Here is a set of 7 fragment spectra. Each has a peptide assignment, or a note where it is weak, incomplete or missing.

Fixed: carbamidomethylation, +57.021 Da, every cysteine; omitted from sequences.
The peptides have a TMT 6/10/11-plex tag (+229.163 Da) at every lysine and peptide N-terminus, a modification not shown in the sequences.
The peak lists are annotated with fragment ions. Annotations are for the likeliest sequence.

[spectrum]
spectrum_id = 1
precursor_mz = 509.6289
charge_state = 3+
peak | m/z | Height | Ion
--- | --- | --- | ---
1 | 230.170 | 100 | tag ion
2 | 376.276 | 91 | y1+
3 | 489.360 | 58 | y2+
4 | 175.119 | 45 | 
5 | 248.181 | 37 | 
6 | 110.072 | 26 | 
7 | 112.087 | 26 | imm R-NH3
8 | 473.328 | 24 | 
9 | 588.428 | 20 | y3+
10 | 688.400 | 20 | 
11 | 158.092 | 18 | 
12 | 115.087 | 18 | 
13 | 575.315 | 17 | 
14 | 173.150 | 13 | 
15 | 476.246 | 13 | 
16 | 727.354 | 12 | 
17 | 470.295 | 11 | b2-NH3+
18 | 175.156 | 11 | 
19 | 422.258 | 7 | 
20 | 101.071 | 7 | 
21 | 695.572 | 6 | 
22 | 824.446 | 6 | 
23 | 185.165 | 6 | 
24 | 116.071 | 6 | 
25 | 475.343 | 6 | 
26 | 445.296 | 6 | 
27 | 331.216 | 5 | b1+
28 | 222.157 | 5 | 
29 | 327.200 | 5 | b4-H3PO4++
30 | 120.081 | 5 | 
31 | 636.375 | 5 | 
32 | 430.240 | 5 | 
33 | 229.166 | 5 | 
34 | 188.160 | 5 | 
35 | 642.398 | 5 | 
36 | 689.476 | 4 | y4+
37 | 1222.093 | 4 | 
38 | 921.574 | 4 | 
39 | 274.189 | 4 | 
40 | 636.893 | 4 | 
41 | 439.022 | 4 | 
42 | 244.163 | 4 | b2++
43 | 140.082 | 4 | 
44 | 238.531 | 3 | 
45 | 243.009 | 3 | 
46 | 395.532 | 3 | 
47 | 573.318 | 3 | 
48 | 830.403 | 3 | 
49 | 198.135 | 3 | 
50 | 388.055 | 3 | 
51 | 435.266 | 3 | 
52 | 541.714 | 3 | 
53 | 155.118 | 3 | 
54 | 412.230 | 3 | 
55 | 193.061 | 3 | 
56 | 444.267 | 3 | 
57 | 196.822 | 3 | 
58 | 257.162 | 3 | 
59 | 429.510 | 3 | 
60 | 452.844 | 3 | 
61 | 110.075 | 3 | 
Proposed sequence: TRPS[Phospho]STVIK, probable, 85%; alternatively TRPSS[Phospho]TVIK, outside chance, 10%
These differ only in where the modification sits.
Modified residues: phosphorylation on S4
Chemical formula: C58[13C]8H118N15[15N]2O21P
Precursor mass error: +0.9 ppm

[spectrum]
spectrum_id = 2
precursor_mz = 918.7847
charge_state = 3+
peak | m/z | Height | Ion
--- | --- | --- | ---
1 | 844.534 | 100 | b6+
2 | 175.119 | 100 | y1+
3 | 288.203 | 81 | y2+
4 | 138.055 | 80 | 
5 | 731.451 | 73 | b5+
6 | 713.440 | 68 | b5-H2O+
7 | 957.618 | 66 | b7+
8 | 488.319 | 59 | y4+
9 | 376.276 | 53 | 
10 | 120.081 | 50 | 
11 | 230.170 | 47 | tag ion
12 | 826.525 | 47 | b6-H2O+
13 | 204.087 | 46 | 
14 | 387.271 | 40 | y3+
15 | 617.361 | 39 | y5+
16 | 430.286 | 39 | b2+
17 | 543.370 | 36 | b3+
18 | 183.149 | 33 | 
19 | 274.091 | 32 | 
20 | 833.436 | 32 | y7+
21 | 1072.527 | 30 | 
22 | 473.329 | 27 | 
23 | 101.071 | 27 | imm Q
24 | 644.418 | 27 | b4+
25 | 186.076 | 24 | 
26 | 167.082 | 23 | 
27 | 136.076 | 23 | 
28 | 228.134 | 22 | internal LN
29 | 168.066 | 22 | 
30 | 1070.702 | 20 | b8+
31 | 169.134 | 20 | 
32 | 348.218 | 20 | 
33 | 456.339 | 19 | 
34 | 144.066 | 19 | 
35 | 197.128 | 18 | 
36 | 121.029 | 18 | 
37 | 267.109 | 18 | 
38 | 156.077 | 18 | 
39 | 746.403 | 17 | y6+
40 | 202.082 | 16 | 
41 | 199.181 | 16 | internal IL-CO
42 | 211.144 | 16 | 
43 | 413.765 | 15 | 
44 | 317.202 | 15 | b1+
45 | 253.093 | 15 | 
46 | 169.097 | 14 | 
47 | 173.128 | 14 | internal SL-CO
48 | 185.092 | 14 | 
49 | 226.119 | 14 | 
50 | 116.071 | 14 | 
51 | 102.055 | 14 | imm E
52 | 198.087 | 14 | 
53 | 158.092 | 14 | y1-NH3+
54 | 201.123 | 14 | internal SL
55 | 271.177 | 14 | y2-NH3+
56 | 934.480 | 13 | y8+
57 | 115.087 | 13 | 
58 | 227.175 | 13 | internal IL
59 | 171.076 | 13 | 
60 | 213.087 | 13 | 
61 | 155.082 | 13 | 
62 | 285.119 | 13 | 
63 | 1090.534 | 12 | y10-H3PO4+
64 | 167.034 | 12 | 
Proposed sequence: SILTSLLLNS[Phospho]SQSS[Phospho]TSEETVLR, outside chance, 25%; alternatively SILTSLLLNSS[Phospho]QSS[Phospho]TSEETVLR, outside chance, 25%; alternatively SILTSLLLNS[Phospho]SQS[Phospho]STSEETVLR, outside chance, 20%; alternatively SILTSLLLNSS[Phospho]QS[Phospho]STSEETVLR, outside chance, 20%
These differ only in where the modification sits.

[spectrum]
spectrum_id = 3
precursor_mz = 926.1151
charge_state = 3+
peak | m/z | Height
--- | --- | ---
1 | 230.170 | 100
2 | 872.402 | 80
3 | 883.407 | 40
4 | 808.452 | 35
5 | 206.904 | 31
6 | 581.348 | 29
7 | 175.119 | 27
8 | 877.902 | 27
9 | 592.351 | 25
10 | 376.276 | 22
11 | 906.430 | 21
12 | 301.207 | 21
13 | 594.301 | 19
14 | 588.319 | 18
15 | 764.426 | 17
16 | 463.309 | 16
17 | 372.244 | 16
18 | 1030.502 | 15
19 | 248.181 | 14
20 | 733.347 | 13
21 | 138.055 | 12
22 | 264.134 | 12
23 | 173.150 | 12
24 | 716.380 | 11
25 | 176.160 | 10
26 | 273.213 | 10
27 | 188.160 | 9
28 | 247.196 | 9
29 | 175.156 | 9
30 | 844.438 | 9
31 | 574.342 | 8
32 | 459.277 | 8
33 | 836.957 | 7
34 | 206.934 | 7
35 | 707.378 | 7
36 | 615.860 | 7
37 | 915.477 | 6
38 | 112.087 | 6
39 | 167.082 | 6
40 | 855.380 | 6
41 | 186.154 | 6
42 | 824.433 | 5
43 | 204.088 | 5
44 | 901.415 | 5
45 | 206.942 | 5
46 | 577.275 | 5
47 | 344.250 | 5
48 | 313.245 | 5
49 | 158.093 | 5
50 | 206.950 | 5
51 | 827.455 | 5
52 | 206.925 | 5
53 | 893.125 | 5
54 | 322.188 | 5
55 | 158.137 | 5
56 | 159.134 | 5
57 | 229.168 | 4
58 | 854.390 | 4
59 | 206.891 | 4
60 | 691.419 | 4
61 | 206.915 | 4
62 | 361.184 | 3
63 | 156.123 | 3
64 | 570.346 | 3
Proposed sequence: no peptide assigned

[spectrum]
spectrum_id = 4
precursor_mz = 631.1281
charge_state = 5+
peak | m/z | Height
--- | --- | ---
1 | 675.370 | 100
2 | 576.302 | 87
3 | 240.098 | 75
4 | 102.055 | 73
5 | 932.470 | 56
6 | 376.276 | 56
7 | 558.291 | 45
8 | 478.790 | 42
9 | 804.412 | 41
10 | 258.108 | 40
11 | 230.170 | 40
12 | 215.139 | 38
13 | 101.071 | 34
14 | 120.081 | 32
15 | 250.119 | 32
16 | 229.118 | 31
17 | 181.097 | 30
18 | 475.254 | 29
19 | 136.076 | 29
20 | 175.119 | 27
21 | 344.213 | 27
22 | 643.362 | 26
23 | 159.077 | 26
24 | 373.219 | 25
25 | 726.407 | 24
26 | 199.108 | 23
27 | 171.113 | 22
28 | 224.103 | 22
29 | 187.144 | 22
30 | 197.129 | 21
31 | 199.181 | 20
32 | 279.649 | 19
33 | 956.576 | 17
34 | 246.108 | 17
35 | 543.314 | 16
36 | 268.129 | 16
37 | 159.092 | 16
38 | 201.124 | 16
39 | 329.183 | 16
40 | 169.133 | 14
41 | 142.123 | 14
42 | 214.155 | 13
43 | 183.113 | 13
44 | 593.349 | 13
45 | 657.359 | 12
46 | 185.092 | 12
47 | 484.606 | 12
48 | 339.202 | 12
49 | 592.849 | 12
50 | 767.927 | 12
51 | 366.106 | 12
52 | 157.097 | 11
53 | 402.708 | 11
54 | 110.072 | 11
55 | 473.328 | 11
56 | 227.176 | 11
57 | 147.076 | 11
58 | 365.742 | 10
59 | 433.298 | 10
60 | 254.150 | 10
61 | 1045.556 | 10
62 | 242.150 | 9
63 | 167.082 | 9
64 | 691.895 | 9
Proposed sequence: none found

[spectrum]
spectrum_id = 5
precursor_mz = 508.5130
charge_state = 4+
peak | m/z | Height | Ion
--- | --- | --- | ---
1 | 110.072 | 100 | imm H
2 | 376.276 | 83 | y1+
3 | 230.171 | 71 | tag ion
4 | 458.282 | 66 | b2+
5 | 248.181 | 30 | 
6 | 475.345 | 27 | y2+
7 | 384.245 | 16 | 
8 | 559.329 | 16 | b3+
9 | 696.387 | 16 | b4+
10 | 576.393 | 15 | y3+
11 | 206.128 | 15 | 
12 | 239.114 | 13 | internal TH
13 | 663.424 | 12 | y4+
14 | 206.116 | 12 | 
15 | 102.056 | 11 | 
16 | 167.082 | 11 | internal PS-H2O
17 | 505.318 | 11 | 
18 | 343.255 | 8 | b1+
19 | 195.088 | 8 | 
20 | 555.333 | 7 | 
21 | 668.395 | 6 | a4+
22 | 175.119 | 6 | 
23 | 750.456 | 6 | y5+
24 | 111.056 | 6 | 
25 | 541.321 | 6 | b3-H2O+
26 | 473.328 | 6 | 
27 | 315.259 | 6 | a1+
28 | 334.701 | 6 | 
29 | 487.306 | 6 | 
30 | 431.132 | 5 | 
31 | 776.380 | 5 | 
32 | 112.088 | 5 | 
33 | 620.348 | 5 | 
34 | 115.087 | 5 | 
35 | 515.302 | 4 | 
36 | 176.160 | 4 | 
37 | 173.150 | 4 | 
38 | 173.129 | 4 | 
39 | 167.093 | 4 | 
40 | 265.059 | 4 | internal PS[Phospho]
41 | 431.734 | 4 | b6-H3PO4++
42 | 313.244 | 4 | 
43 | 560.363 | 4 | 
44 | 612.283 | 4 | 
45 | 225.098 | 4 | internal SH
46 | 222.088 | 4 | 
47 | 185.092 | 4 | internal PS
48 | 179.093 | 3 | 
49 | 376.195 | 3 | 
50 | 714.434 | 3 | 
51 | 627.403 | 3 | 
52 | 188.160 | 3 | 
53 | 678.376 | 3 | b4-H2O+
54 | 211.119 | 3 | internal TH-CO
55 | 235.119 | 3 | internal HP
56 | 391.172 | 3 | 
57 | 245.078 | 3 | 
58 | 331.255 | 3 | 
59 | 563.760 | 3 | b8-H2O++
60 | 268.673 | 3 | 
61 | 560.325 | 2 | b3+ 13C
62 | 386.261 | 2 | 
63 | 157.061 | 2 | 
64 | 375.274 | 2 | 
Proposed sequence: IDTHPS[Phospho]PSHSSTVK, probable, 95%; alternatively IDTHPSPS[Phospho]HSSTVK, outside chance, 5%
These differ only in where the modification sits.
Modified residues: phosphorylation on S6
Chemical formula: C79[13C]8H142N21[15N]2O30P
Precursor mass error: -0.5 ppm

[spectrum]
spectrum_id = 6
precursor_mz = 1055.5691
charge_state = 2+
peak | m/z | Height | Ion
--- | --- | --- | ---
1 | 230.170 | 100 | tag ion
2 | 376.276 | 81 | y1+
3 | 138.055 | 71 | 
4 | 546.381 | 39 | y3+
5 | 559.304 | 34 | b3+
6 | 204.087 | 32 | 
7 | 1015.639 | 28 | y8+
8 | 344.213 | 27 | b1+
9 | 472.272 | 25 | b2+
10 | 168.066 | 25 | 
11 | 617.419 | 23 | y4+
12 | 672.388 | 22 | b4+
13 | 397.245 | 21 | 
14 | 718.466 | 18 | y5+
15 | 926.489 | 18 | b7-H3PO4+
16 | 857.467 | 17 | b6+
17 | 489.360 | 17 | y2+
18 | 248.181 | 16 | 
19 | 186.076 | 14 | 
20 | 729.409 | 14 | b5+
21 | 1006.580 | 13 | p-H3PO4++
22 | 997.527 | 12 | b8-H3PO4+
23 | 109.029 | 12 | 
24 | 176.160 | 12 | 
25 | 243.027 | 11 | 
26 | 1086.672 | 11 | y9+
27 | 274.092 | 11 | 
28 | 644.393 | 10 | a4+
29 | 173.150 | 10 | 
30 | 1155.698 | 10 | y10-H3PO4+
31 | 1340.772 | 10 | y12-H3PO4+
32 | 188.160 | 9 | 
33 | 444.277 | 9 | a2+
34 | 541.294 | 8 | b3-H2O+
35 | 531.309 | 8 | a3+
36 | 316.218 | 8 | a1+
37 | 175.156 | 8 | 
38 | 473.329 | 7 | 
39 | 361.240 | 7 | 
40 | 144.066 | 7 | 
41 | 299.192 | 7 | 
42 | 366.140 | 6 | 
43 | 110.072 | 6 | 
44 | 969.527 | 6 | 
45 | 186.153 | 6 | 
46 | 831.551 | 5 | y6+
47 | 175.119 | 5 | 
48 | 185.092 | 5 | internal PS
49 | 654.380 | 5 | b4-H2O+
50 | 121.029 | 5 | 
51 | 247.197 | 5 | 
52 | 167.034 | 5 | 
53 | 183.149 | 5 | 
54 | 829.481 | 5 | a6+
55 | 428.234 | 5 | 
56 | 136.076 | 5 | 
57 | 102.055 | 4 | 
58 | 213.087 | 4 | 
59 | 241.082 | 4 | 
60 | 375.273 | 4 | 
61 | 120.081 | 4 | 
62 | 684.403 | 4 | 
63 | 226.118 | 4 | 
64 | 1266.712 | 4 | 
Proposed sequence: NQSLGQS[Phospho]APSLTAGLK, secure, 99%
Modified residues: phosphorylation on S7
Chemical formula: C82[13C]8H155N22[15N]2O31P
Precursor mass error: -0.0 ppm

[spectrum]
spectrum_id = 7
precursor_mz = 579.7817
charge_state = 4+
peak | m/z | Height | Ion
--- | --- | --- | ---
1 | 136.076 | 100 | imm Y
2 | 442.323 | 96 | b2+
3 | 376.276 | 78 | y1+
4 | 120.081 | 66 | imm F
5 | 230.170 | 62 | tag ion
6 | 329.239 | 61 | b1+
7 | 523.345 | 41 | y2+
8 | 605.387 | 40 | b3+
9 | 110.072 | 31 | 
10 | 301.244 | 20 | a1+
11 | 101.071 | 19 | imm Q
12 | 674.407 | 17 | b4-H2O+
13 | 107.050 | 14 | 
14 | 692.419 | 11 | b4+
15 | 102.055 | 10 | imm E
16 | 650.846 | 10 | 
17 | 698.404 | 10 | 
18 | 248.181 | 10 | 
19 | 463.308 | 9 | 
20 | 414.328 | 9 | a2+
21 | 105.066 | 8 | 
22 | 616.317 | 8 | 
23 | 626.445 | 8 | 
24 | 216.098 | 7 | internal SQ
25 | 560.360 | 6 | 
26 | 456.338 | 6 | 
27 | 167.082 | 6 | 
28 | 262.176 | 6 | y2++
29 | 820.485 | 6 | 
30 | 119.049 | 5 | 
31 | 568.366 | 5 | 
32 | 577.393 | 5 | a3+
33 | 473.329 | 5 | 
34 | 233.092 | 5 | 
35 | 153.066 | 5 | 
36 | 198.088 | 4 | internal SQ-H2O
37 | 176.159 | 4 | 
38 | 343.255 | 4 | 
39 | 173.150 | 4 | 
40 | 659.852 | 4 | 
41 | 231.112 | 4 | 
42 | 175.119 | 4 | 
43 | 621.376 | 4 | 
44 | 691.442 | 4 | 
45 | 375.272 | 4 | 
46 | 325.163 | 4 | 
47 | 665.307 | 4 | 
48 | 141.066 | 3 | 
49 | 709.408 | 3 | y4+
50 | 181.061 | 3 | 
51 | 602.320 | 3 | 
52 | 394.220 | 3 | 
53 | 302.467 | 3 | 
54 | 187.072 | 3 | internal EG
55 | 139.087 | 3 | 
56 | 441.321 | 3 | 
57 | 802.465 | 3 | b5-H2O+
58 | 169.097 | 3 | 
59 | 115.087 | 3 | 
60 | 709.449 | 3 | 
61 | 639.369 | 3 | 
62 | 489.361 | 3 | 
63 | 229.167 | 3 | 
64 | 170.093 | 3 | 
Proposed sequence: VIYSQPS[Phospho]ARS[Phospho]EGEFK, probable, 90%
Modified residues: phosphorylation on S7 and phosphorylation on S10
Chemical formula: C91[13C]8H158N22[15N]2O35P2
Precursor mass error: -1.2 ppm

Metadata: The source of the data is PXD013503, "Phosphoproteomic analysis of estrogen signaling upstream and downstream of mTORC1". Taxon: Homo sapiens. Acquisition instrument: Q Exactive.